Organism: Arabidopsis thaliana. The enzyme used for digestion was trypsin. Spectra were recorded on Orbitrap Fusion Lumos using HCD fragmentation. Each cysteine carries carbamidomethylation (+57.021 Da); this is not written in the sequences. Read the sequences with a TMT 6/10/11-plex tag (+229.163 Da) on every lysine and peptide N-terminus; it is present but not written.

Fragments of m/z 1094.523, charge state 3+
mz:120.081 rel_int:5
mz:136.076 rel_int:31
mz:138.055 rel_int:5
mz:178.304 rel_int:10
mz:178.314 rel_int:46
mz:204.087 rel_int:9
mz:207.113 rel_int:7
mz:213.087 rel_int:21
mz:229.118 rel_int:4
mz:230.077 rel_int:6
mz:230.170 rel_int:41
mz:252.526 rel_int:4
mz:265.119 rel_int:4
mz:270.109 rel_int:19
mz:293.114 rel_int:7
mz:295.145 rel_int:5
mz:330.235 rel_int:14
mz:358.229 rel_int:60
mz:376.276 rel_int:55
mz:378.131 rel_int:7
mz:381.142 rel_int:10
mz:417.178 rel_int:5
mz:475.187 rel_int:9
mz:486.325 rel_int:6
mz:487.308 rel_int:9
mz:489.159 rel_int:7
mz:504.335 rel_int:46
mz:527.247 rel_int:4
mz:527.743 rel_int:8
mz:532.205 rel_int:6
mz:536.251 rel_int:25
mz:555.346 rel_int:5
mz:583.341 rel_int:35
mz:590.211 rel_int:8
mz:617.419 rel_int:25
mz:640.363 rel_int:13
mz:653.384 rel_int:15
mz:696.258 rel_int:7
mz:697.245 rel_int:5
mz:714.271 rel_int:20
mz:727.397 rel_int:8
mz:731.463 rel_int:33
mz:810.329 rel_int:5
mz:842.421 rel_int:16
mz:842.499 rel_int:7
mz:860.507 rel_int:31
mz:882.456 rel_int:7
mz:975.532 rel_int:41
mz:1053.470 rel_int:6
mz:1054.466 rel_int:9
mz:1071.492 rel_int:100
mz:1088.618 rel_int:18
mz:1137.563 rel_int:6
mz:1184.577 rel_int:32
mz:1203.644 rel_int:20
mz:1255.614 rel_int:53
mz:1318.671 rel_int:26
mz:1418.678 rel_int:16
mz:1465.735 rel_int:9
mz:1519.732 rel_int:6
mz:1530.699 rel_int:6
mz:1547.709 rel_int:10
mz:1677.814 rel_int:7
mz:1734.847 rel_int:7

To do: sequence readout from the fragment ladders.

A precursor at m/z 1094.523 with charge 3+ means a neutral mass of 3280.547 Da.

y series (read from the C-terminus; start 19.018, water plus a proton):
y1 376.276: +357.258 = K(+229.16)
y2 504.335: +128.059 = Q
y3 617.419: +113.084 = L/I
y4 731.463: +114.044 = N
y5 860.507: +129.044 = E
y6 975.532: +115.025 = D
y7 1088.618: +113.086 = L/I
y8 1203.644: +115.026 = D
y9 1318.671: +115.027 = D
y10 1465.735: +147.064 = F
y12 1677.814: +212.079 = possibly D + P (order not shown)
y13 1734.847: +57.033 = G
From the final y ion to the full peptide (MH+): 1546.71 = unidentified residues

For the b series, read from the N-terminus and start from a proton (1.007):
b1 358.229: +357.222 = Q with the terminal +229.16
b3 583.341: +225.112 = possibly P + Q (order not shown)
b4 640.363: +57.022 = G
b5 727.397: +87.034 = S
b6 842.421: +115.024 = D
b8 1071.492: +229.071 = possibly D + N (order not shown)
b9 1184.577: +113.085 = L/I
b10 1255.614: +71.037 = A
b11 1418.678: +163.064 = Y
b12 1547.709: +129.031 = E

Sequence with mass gaps: Q(225.112 Da)GSD(229.071 Da)LAYEG(212.079 Da)FDDLDENLQK. Any L could be I.

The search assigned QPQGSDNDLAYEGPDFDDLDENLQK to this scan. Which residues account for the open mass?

PQ weighs 225.111, for the gap of 225.112.
ND weighs 229.070, for the gap of 229.071.
PD weighs 212.080, for the gap of 212.079.
Peptide mass: 3280.541 Da (calculated).

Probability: 99%
Annotated peaks: {"120.081": "F immonium", "136.076": "Y immonium", "213.087": "int. PD", "229.118": "int. DL", "230.077": "int. DN", "230.170": "tag ion", "265.119": "int. YE-CO", "270.109": "int. GPD", "293.114": "int. YE", "330.235": "a1", "358.229": "b1", "376.276": "y1", "378.131": "int. DFD", "417.178": "int. GPDF", "475.187": "int. PDFD", "486.325": "y2-H2O", "487.308": "y2-NH3", "504.335": "y2", "555.346": "a3", "583.341": "b3", "590.211": "int. PDFDD", "617.419": "y3", "640.363": "b4", "727.397": "b5", "731.463": "y4", "842.421": "b6", "842.499": "y5-H2O", "860.507": "y5", "975.532": "y6", "1054.466": "b8-NH3", "1071.492": "b8", "1088.618": "y7", "1184.577": "b9", "1203.644": "y8", "1255.614": "b10", "1318.671": "y9", "1418.678": "b11", "1465.735": "y10", "1519.732": "a12", "1530.699": "b12-NH3", "1547.709": "b12", "1677.814": "y12", "1734.847": "y13"}